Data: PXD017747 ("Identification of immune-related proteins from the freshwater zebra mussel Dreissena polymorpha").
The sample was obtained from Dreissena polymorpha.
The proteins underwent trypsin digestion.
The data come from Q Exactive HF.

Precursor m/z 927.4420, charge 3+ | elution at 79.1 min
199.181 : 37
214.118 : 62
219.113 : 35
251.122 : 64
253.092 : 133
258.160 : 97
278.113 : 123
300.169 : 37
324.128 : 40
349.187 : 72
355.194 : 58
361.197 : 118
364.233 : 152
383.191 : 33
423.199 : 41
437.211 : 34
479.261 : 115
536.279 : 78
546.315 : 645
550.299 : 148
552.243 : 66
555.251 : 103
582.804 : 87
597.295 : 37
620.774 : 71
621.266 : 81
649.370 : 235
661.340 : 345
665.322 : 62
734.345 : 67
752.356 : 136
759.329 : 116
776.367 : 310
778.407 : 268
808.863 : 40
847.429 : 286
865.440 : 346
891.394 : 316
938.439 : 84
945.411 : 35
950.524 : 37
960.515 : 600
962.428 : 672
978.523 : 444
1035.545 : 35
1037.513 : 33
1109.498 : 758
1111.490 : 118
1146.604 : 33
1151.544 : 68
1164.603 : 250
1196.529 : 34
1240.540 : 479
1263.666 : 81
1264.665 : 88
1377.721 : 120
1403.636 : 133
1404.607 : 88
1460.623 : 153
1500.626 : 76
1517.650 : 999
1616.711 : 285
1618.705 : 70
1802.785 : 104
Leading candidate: ILHDAVESLWVGGYMFADDDGKWR
How sure: 99%
Could also be: none found
Modified residues: none
Elemental formula: C127H182N32O37S
Matched intensity: 86%
Backbone bonds with an ion: 19 of 23
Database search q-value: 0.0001
Source protein: C-type lectin domain-containing protein (DPMN_120868, A0A9D4GPR0)
Taxon: Dreissena polymorpha
Order taken from the database: I1-H3, G21-K22, W23-R24
Assignments: 1517.650 y13 | 1109.498 y9 | 962.428 y8 | 546.315 y4 | 960.515 b9-H2O | 1240.540 y10 | 978.523 b9 | 865.440 b8 | 661.340 y5 | 891.394 y7 | 776.367 y6 | 847.429 b8-H2O | 1616.711 y14 | 778.407 b7 | 1164.603 b10 | 649.370 b6 | 1460.623 y12 | 364.233 b3 | 550.299 b5 | 253.092 HD internal | 278.113 GGY internal | 1377.721 b13 | 361.197 y2 | 759.329 y13++ | 479.261 b4 | 1802.785 y15 | 555.251 y9++ | 1264.665 b11 M+1 | 582.804 b10++ | 1263.666 b11 | 1500.626 y13-NH3 | 620.774 y10++ | 214.118 VGG internal | 423.199 HDAV internal | 324.128 HDA internal | 808.863 y14++ | 950.524 a9 | 199.181 a2 | 300.169 LW internal | 945.411 y8-NH3 | 219.113 FA internal | 437.211 LHDA internal | 1146.604 b10-H2O